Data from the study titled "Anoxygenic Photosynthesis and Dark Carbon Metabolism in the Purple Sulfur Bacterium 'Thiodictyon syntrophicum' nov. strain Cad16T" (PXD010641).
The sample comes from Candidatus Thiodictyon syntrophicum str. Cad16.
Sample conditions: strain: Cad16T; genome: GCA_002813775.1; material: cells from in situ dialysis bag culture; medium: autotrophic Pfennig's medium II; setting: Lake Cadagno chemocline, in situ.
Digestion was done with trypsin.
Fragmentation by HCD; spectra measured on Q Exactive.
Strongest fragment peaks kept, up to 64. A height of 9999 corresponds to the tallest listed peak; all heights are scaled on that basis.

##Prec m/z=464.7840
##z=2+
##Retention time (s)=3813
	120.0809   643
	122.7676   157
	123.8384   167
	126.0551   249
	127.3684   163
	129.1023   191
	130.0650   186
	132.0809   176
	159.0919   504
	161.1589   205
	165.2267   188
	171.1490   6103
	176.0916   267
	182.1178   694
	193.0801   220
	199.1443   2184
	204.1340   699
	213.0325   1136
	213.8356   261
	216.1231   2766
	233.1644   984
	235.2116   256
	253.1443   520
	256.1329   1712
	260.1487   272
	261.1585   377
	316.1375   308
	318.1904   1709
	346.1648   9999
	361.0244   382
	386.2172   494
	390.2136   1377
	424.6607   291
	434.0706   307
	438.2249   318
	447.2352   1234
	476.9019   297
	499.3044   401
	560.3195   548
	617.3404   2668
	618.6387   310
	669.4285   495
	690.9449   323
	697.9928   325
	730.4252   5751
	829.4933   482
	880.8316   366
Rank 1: VVLGLGWGK 0.99
Calculated monoisotopic mass: 927.5542 Da
Error: -0.8 ppm
Explained intensity: 44%
Cleavages seen: 7 of 8
Organism: Candidatus Thiodictyon
Assigned peaks: 129.1023 = y1-H2O, 159.0919 = imm(W), 171.1490 = a2, 199.1443 = b2, 204.1340 = y2, 390.2136 = y3, 447.2352 = y4, 560.3195 = y5, 617.3404 = y6, 730.4252 = y7, 829.4933 = y8